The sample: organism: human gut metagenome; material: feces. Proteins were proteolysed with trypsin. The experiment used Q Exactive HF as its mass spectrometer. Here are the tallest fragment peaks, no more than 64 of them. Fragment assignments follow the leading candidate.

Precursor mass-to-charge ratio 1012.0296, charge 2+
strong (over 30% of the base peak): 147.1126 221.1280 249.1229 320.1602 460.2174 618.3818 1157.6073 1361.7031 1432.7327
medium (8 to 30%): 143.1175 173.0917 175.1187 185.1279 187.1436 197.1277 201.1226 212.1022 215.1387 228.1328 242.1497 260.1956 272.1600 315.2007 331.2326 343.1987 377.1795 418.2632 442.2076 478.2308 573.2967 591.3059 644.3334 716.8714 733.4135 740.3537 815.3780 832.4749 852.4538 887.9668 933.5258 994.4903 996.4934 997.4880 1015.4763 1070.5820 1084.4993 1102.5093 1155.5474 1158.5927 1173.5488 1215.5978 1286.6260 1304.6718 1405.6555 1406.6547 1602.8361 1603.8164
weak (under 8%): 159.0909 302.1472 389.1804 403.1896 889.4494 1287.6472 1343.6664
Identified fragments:
y1	147.1126
y2	260.1956
y3	331.2326
y4	418.2632
y6	618.3818
y7	733.4135
y8	832.4749
y9	933.5258
y10	1070.5820
y11	1157.6073
y12	1304.6718
y13	1361.7031
y14	1432.7327
y14^2+	716.8714
y16	1602.8361
y17^2+	852.4538
y18^2+	887.9668
b2	249.1229
b3	320.1602
b5	478.2308
b6	591.3059
b14	1405.6555
y12-NH3	1287.6472
b3-H2O	302.1472
b4-H2O	403.1896
b5-H2O	460.2174
b6-H2O	573.2967
b7-H2O	644.3334
b12-H2O	1173.5488
a2	221.1280
internal AT	173.0917
internal IA	185.1279
internal TV	201.1226
internal GIA	242.1497
internal TGI	272.1600
internal ATGI	343.1987
internal FATG	377.1795
Leading candidate: TFATGIAGFSHTVDSLSAIK, firm
Modified residues: none; Chemical formula: C91H143N23O29; Monoisotopic mass: 2022.0422 Da; Precursor mass error: +1.2 ppm; Explained intensity: 71%; Observed mass: 2022.045 Da